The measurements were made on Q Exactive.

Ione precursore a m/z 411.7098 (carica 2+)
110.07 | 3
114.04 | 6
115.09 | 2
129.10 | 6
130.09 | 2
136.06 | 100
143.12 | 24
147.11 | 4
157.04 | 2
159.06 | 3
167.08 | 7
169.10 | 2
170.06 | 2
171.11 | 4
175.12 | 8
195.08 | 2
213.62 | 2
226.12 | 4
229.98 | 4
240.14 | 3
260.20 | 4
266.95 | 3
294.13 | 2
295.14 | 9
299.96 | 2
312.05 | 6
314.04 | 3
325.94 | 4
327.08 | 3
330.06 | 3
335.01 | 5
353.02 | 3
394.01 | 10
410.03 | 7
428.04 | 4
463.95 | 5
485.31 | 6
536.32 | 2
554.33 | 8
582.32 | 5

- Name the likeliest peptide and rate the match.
  1. AVS(+79.97)PQLK 99%

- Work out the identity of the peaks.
  143.12 = a2 | 554.33 = y5-98 | 129.10 = y1-18 | 485.31 = y4 | 171.11 = b2 | 260.20 = y2 | 147.11 = y1 | 240.14 = b3-98 | 130.09 = y1-17

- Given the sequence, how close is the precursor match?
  +0.3 ppm, based on a calculated m/z of 411.7097.

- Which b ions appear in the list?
  b2.

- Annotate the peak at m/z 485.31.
  The peak at m/z 485.31 is assigned to y4, which represents the last 4 residues (PQLK), charge 1+.